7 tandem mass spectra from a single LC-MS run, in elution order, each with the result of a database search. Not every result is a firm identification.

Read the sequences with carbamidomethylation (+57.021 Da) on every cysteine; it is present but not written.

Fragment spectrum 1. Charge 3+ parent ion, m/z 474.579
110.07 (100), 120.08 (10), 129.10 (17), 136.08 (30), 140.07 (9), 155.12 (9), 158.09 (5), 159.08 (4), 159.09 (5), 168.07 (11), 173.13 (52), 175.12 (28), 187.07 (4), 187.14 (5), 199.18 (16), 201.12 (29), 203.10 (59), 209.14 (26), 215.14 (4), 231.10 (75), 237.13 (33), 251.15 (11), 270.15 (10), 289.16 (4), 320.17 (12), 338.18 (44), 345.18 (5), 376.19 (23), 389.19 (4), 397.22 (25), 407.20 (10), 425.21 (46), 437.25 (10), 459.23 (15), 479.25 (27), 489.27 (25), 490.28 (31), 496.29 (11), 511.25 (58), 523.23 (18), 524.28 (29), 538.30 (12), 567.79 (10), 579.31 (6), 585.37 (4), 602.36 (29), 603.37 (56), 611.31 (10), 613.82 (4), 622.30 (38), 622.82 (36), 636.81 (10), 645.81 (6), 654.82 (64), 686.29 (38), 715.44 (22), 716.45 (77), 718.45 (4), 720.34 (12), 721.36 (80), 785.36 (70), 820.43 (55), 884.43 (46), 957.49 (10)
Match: LSSLHVVYM(ox)SNR
Confidence: 75%
Identified fragments:
H immonium: 110.07
Y immonium: 136.08
y1-17: 158.09
a2: 173.13
y1: 175.12
b2: 201.12
b3-18: 270.15
y2: 289.16
int(SLH-18): 320.17
int(SLH): 338.18
y3: 376.19
int(SSLH): 425.21
int(SLHV): 437.25
y4-64: 459.23
y8-64^2: 479.25
y8^2: 511.25
y4: 523.23
b5: 538.30
y9^2: 567.79
y10-64^2: 579.31
y10^2: 611.31
y5-64: 622.30
y11-64^2: 622.82
y11-18^2: 645.81
y11^2: 654.82
y5: 686.29
y6-64: 721.36
y6: 785.36
y7-64: 820.43
y7: 884.43
y8-64: 957.49

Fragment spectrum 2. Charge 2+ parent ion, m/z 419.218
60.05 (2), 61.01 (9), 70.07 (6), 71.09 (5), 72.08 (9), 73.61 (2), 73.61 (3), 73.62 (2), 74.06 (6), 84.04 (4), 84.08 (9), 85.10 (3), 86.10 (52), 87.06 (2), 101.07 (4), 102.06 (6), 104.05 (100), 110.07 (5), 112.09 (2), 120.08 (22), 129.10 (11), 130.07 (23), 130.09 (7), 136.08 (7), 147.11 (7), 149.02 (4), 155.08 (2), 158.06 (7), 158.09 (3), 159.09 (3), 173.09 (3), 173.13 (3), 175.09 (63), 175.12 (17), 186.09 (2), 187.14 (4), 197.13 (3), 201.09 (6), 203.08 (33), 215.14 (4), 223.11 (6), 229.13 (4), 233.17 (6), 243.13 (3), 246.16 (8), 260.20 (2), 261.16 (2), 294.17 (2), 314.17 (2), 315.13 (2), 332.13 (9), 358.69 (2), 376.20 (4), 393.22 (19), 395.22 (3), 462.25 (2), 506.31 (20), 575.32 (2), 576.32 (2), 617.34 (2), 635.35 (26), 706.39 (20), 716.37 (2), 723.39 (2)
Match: MAEIFAR
Confidence: 99%
Molecular formula: C37H60N10O10S
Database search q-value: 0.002
Identified fragments:
E-18 immonium: 84.04
L/I immonium: 86.10
E immonium: 102.06
M immonium: 104.05
R-17 immonium: 112.09
F immonium: 120.08
y1-17: 158.09
int(AE-28): 173.09
a2: 175.09
y1: 175.12
int(AE): 201.09
b2: 203.08
int(EI-28): 215.14
y2-17: 229.13
int(IF-28): 233.17
int(EI): 243.13
y2: 246.16
int(IF): 261.16
int(AEI): 314.17
b3: 332.13
y3-17: 376.20
y3: 393.22
y4: 506.31
y5-18: 617.34
y5: 635.35
y6: 706.39

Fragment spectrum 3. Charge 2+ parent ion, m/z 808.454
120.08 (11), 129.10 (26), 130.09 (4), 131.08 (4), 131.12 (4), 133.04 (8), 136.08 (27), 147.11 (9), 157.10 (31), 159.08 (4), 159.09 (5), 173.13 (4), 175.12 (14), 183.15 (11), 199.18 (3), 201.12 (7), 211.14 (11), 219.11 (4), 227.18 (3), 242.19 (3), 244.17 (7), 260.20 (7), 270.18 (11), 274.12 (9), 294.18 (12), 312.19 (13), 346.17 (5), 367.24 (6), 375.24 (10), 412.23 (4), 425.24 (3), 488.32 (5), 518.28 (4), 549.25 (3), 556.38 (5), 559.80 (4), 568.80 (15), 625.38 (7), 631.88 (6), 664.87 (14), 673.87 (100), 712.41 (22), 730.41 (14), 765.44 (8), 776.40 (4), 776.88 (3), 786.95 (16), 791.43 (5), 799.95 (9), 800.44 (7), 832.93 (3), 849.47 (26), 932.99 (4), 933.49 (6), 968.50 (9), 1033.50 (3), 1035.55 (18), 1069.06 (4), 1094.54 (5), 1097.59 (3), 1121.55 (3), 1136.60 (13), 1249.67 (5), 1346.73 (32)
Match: (carb)-LLPLTWHSHISLR
Confidence: 90%
Molecular formula: C75H118N22O18
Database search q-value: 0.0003
Identified fragments:
a1: 129.10
b1: 157.10
W immonium: 159.09
int(IS-28): 173.13
y1: 175.12
int(LP-28): 183.15
int(IS): 201.12
int(LP): 211.14
a2: 242.19
b2: 270.18
int(PLT-18): 294.18
int(PLT): 312.19
b3: 367.24
y3: 375.24
y7^2: 425.24
y4: 488.32
y8^2: 518.28
y9-18^2: 559.80
y9^2: 568.80
y5: 625.38
y11^2: 673.87
y6: 712.41
y12^2: 730.41
y7: 849.47
y8: 1035.55
y9: 1136.60
y11: 1346.73

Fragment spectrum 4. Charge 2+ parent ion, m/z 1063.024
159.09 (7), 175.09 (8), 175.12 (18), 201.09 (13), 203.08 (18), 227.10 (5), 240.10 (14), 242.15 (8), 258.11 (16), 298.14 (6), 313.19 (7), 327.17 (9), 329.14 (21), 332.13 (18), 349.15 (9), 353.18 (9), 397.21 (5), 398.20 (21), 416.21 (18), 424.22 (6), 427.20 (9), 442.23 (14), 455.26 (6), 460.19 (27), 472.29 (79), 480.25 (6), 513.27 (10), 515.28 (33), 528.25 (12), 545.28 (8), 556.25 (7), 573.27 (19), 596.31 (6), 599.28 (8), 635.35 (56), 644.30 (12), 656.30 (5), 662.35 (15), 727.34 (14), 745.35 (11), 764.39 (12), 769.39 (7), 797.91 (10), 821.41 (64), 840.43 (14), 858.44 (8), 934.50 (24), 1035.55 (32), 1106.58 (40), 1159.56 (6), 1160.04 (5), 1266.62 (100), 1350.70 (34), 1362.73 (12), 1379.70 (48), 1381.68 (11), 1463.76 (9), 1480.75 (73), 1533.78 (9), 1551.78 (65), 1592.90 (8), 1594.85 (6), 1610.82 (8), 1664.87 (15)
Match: MAEQLATLCATLGEYPSIR as its M+1 isotope
Confidence: 99%
Molecular formula: C91H150N24O30S2
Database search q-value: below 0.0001
Identified fragments:
a2: 175.09
y1: 175.12
int(AE): 201.09
b2: 203.08
int(EQ-18): 240.10
int(QL): 242.15
int(EQ): 258.11
int(QLA): 313.19
int(AEQ): 329.14
b3: 332.13
int(AEQL): 442.23
y4-17: 455.26
b4: 460.19
y4: 472.29
y10-17^2: 545.28
b5-17: 556.25
b5: 573.27
y5: 635.35
b6: 644.30
b7-18: 727.34
b7: 745.35
y6: 764.39
y7: 821.41
b8-18: 840.43
b8: 858.44
y8: 934.50
y9: 1035.55
y10: 1106.58
y11: 1266.62
y12: 1379.70
y13: 1480.75
y14-18: 1533.78
y14: 1551.78
y15: 1664.87

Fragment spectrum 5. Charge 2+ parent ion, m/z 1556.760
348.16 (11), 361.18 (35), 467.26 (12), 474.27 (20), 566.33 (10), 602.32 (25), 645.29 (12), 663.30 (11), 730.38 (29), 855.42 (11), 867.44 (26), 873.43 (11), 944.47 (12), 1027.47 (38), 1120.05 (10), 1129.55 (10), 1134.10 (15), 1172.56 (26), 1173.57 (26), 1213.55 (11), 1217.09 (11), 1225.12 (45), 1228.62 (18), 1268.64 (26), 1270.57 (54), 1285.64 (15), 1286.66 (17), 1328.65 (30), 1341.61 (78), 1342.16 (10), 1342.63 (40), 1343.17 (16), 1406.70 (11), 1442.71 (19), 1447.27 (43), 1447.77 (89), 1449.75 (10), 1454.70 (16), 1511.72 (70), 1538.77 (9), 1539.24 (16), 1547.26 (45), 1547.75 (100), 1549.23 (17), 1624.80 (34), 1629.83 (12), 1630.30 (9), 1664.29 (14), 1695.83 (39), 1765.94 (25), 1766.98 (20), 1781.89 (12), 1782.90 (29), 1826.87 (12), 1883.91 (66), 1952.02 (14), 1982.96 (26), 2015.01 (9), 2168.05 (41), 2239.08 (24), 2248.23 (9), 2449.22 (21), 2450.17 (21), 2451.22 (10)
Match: EVAEFSPIAGQVGMALGIAGWCHQQLGER as its M+1 isotope
Confidence: 99%
Molecular formula: C136H211N39O41S2
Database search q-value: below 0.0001
Identified fragments:
int(AEF): 348.16
y3: 361.18
int(PIAGQ): 467.26
y4: 474.27
int(PIAGQV): 566.33
y5: 602.32
b6-18: 645.29
b6: 663.30
y6: 730.38
b8-18: 855.42
y7: 867.44
b8: 873.43
b9: 944.47
y8: 1027.47
y21^2: 1120.05
b11: 1129.55
y9: 1213.55
y23^2: 1225.12
b12: 1228.62
y24^2: 1268.64
y10: 1270.57
b13: 1285.64
y11: 1341.61
y25^2: 1342.16
y12: 1454.70
y13: 1511.72
p-18^2: 1547.26
p-17^2: 1547.75
y14: 1624.80
y15: 1695.83
y16: 1826.87
y17: 1883.91
y18: 1982.96
y20: 2168.05
y21: 2239.08
y23: 2449.22

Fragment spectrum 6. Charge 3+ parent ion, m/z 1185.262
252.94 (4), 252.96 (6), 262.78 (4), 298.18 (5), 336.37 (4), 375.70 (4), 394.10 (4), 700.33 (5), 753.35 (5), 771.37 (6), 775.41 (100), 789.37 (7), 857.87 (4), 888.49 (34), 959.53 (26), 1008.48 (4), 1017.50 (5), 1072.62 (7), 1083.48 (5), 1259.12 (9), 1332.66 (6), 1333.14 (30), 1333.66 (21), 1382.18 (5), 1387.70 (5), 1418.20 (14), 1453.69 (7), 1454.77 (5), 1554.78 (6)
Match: TTIEAMAAVFGGTQSLHTNSFDEALALPTPFSAR as its M+2 isotope
Confidence: 55%
Identified fragments:
b3-18: 298.18
b7-18: 700.33
b8-18: 771.37
y7: 775.41
b8: 789.37
y8: 888.49
y9: 959.53
b10-18: 1017.50
y10: 1072.62
y24^2: 1259.12
y26^2: 1382.18
y13: 1387.70

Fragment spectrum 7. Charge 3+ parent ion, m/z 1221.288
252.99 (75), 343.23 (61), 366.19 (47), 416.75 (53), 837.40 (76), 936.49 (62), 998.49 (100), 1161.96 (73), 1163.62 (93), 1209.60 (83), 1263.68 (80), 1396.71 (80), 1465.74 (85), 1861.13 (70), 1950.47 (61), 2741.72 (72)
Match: IPDNPSNVVNITMTASNNLSIAMQEFVFQAAVPK as its M+1 isotope
Confidence: 60%
Identified fragments:
y3: 343.23
b8: 837.40
b9: 936.49
b11: 1163.62
y11: 1263.68
y13: 1465.74

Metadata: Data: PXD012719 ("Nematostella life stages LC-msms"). The sample derives from Nematostella vectensis. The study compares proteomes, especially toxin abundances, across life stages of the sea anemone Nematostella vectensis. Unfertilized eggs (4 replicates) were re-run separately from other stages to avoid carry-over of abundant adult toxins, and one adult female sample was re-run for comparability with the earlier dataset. Cleaved with trypsin. Acquisition: HCD on Q Exactive.